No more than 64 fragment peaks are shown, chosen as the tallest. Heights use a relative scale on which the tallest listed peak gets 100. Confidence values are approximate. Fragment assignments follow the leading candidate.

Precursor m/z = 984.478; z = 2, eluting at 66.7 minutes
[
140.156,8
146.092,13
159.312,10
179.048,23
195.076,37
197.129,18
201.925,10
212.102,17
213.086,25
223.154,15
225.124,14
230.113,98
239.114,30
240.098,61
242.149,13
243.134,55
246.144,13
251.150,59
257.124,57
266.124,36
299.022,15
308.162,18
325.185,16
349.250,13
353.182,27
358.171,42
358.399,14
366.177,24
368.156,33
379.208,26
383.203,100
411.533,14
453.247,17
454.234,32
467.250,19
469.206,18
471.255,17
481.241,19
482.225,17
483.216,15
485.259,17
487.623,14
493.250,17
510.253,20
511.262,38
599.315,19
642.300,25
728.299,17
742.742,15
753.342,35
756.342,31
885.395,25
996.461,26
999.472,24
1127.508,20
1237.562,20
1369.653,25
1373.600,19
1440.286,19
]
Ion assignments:
* 246.14 = y2+ +LN
* 383.20 = y3+ +H
* 454.23 = y4+ +A
* 511.26 = y5+ +G
* 642.30 = y6+ +M
* 756.34 = y7+ +N
* 885.40 = y8+ +E
* 1127.51 = y10+ +EI
* 1369.65 = y12+ +EL
* 230.11 = b2+ +TQ
* 358.17 = b3+ +Q
* 599.32 = b5+ +QL
* 366.18 = y3-NH3+
* 212.10 = b2-H2O+
* 213.09 = b2-NH3+
* 469.21 = b4-NH3+
* 266.12 = int(GAH)
* 379.21 = int(GAHL)
* 485.26 = int(LELE)
Best match: TQQQLELEIENMGAHLN
Probability: 98%
Modified residues: none; Share of listed intensity explained: 41%; Organism: Madurella mycetomatis; Observed mass: 1966.941 Da; Termini: one end was not made by the enzyme; Order not shown by the fragments: T1-Q2, Q4-L5, E6-L7, E8-I9, L16-N17

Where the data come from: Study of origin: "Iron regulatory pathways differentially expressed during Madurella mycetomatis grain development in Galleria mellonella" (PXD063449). Biological source: Madurella mycetomatis. Recorded for this sample: strain: MM55; material: mycelia; treatment: iron limitation; time: 7 days; medium: iron-deplete yeast nitrogen base with glucose and glutamine, pH 6.5; extract: SDS lysate, FASP tryptic digest. Proteolysis: trypsin. Which instrument and fragmentation? Q Exactive and HCD.